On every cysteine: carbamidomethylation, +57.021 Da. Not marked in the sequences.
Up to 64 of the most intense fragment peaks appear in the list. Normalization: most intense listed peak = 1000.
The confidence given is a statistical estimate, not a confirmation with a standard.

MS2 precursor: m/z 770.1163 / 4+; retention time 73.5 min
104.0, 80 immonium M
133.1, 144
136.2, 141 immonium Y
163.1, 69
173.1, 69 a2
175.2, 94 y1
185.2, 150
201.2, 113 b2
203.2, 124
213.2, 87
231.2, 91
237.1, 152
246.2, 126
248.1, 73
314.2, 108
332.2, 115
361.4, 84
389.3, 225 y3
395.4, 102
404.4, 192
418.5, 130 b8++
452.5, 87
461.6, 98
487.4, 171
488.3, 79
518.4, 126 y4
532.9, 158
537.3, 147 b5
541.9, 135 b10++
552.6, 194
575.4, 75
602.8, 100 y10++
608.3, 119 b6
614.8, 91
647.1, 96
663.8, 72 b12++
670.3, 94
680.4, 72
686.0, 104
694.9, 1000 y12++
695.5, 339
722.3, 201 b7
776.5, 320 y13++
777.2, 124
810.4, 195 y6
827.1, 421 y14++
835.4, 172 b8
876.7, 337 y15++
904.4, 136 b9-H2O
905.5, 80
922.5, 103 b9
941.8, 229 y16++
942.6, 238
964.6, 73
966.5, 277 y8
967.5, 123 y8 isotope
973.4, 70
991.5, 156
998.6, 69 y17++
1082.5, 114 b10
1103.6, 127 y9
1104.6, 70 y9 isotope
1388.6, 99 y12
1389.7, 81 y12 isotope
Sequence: AEQHAANLSCIMVTYPSTHGVYEETIR (near certain)
PTMs: only the fixed ones; Mass error: -0.7 ppm; Explained intensity: 58%; Bonds covered: 19 of 26; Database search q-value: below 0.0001; Neutral mass: 3076.436 Da; Order not shown by the fragments: A1-E2, Q3-A5, P16-S17, G20-V21, Y22-E23, T25-I26

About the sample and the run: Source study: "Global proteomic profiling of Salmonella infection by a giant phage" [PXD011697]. Recorded for this sample: organism: Salmonella enterica serovar Typhimurium; material: cells; medium: M9CA medium with glucose. The proteins underwent trypsin digestion. For these measurements the instrument was Orbitrap Fusion Lumos. The fragment scans are low resolution (about ±0.5 m/z).